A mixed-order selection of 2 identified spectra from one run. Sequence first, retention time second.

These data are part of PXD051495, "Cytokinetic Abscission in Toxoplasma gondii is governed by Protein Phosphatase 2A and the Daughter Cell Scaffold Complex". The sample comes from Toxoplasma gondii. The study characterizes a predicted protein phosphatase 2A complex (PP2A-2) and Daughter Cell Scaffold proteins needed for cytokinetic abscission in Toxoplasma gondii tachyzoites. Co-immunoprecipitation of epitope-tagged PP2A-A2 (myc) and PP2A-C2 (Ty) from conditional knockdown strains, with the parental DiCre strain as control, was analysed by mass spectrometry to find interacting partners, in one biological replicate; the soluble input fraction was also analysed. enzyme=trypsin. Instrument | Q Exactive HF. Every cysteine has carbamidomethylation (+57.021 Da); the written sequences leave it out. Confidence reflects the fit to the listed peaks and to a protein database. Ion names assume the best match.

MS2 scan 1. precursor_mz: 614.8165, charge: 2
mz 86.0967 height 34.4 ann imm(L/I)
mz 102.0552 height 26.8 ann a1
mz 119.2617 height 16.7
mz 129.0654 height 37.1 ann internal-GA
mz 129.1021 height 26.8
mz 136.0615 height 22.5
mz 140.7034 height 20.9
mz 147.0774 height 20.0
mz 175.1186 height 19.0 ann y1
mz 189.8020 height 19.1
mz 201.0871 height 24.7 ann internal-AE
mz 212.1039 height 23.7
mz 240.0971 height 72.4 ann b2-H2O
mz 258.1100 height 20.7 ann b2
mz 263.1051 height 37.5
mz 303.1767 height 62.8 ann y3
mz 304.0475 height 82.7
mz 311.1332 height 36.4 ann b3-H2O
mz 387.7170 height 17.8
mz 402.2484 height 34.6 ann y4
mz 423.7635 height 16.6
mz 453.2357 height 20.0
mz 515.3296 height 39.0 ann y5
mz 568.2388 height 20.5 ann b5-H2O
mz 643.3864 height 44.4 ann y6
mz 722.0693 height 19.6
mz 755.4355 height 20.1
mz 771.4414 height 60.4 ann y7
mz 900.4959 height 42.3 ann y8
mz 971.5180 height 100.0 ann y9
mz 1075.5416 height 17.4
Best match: EQAEQQLVGAR
Certainty: 0.99
tR = 19.9 min

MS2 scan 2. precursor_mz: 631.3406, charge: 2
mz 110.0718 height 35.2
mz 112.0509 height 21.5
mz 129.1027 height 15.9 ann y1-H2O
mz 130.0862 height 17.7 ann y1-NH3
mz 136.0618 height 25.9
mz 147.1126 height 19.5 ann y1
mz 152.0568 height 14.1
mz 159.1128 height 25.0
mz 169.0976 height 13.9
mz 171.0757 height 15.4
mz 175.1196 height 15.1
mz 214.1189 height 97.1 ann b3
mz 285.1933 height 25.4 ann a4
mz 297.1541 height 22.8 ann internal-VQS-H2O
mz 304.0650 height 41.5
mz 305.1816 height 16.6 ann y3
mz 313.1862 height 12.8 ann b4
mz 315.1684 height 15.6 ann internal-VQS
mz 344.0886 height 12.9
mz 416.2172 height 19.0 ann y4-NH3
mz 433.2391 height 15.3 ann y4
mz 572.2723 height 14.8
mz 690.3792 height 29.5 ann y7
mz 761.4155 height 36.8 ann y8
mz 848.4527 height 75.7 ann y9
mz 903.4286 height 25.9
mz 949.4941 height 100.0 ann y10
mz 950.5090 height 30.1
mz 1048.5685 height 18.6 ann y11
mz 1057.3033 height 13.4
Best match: GGVVTSASAVQSAK
Certainty: 0.99
tR = 17.8 min